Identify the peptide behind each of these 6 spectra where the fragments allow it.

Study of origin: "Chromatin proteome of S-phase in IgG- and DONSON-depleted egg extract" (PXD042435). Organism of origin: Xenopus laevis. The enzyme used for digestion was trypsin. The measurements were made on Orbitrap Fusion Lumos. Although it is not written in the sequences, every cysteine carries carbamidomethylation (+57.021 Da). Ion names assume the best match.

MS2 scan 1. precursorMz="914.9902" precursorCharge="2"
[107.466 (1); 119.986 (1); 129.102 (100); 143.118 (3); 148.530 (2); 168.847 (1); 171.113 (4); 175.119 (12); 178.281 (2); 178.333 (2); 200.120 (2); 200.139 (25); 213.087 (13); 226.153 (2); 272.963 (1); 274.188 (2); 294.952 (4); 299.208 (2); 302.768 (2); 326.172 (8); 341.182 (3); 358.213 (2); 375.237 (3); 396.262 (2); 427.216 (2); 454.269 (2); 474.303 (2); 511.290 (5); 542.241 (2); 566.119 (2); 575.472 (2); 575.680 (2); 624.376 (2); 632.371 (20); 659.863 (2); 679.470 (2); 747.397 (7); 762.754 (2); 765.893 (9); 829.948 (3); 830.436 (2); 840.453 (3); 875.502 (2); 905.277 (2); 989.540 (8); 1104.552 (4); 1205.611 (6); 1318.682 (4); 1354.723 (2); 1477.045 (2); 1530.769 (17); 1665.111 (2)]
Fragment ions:
y1 175.119
y2 274.188
y3 375.237
y4 474.303
y6 632.371
y7 747.397
y8 875.502
y9 989.540
y10 1104.552
y11 1205.611
y12 1318.682
y12^2 659.863
y14 1530.769
y14^2 765.893
y15^2 829.948
b2 171.113
b3 299.208
b4 396.262
b5 511.290
b6 624.376
b8 840.453
y3-NH3 358.213
a2 143.118
internal PDI 326.172
internal KPD 341.182
internal PDIT 427.216
internal KPDI 454.269
Candidate: VAKPDITDNKDGTVTVR (99%)
Elemental formula: C77H133N23O28
Calculated monoisotopic mass: 1827.9690 Da
Share of listed intensity explained: 44%
Neutral mass: 1827.966 Da

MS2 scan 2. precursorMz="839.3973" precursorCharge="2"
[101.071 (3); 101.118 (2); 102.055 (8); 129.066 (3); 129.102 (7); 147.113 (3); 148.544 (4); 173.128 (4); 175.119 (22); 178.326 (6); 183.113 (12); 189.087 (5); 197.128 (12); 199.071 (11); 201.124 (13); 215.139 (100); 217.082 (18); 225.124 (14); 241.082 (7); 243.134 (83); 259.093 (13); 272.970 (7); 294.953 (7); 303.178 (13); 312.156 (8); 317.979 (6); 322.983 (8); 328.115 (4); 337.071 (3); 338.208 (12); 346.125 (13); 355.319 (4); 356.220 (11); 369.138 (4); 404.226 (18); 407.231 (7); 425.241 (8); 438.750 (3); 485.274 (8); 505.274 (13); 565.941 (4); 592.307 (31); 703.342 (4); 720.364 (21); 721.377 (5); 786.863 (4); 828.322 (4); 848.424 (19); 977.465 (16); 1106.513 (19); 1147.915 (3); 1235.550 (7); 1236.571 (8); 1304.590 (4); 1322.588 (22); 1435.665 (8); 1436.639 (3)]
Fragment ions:
y1 175.119
y2 303.178
y3 404.226
y4 505.274
y5 592.307
y6 720.364
y7 848.424
y8 977.465
y9 1106.513
y10 1235.550
y11 1322.588
y12 1435.665
b2 243.134
b3 356.220
y6-NH3 703.342
b2-H2O 225.124
b3-H2O 338.208
b4-H2O 425.241
a1 102.055
a2 215.139
internal LS-CO 173.128
internal LS-H2O 183.113
internal ST 189.087
internal SE-H2O 199.071
internal LS 201.124
internal SE 217.082
internal EE-H2O 241.082
internal EE 259.093
internal SEE-H2O 328.115
internal SEE 346.125
imm Q 101.071
Candidate: EILSEEEQQSTTQR (99%)
Elemental formula: C67H112N20O30
Calculated monoisotopic mass: 1676.7853 Da
Share of listed intensity explained: 80%
Neutral mass: 1676.780 Da

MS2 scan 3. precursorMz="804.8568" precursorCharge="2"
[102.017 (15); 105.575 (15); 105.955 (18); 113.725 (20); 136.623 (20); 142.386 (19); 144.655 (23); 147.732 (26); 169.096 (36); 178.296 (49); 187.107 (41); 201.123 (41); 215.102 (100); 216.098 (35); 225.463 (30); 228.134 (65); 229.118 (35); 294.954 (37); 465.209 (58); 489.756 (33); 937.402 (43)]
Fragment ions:
y4 465.209
y8 937.402
b2 215.102
a2 187.107
Candidate: VDINTEDLEDGTCK (60%)
Neutral mass: 1607.699 Da

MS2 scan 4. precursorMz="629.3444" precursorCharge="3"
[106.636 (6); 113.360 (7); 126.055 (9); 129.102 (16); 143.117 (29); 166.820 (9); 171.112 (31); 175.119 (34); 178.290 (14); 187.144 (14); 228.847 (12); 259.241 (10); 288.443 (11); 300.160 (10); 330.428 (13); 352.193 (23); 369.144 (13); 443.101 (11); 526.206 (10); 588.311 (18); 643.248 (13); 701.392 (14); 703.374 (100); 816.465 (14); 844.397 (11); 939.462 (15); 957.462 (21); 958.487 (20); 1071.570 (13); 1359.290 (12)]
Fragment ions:
y1 175.119
y6 703.374
y6^2 352.193
y7 816.465
y13^2 701.392
b8 844.397
b9 957.462
y5-H2O 588.311
b9-H2O 939.462
Candidate: IFHSNTGSLLLPSDTKR (90%)
Elemental formula: C83H136N24O26
Calculated monoisotopic mass: 1885.0058 Da
Share of listed intensity explained: 47%
Neutral mass: 1885.011 Da

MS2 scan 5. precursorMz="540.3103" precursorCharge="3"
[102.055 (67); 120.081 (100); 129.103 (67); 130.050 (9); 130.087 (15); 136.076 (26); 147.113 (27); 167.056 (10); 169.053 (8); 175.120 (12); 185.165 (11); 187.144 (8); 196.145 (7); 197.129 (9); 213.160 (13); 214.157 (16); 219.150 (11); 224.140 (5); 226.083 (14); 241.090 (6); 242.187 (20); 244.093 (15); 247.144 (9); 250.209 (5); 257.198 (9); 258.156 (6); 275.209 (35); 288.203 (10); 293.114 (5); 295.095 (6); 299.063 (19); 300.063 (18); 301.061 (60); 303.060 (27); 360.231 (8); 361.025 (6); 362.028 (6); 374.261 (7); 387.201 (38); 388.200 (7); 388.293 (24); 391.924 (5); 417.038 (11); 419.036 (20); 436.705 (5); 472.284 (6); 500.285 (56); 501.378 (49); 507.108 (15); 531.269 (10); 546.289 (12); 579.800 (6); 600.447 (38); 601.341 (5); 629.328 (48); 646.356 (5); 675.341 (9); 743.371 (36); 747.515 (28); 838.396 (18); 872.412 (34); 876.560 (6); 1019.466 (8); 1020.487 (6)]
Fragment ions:
y1 147.113
y2 275.209
y3 388.293
y4 501.378
y5 600.447
y6 747.515
y6^2 374.261
y7 876.560
b2 258.156
b3 387.201
b4 500.285
b5 629.328
b6 743.371
b7 872.412
b7^2 436.705
y1-H2O 129.103
y1-NH3 130.087
y2-H2O 257.198
internal VL-CO 185.165
internal VL 213.160
internal FV-CO 219.150
internal EN-H2O 226.083
internal LK 242.187
internal EN 244.093
internal FV 247.144
internal FVL 360.231
imm E 102.055
imm F 120.081
Candidate: RTELENEFVLLKK (99%)
Elemental formula: C73H123N19O22
Calculated monoisotopic mass: 1617.9090 Da
Share of listed intensity explained: 65%
Neutral mass: 1617.909 Da

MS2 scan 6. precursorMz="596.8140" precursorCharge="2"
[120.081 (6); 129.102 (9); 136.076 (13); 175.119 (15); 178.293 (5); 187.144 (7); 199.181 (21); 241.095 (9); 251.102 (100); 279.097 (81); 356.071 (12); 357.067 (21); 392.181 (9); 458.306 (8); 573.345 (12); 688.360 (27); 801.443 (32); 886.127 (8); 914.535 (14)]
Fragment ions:
y1 175.119
y4 458.306
y5 573.345
y6 688.360
y7 801.443
y8 914.535
b2 279.097
b3 392.181
a2 251.102
imm Y 136.076
Candidate: DYIIDDALVR (98%)
Elemental formula: C53H85N13O18
Calculated monoisotopic mass: 1191.6136 Da
Share of listed intensity explained: 76%
Neutral mass: 1191.613 Da